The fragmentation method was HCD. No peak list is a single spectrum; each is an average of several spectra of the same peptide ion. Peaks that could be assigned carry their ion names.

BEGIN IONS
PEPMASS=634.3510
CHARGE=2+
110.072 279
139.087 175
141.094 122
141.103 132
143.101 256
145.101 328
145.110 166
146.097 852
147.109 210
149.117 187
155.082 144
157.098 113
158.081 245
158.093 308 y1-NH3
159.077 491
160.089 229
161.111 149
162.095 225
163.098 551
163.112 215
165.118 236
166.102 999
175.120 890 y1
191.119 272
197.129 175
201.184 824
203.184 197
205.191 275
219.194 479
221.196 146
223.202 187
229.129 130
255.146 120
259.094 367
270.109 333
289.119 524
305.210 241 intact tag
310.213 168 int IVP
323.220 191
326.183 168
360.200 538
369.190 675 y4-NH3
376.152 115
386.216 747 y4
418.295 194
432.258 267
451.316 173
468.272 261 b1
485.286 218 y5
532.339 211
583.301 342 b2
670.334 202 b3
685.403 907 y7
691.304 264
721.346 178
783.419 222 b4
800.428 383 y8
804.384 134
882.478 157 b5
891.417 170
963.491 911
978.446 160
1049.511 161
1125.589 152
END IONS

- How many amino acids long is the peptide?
  9 residues long.

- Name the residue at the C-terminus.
  R = arginine.

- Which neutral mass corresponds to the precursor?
  1266.687 Da. Working: subtract the proton mass 1.00728 from the m/z, then multiply by 2.

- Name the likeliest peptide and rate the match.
  (+304.21)-YDSIVPGGR
Probability correct: 99%

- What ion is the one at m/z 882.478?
  m/z 882.478 represents b5, namely the first 5 residues (YDSIV), charge 1+.

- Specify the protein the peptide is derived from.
  Polyphosphate kinase (ppk, P0A7B1), residues 285 to 293.

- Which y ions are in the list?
  y1, y4, y5, y7 and y8.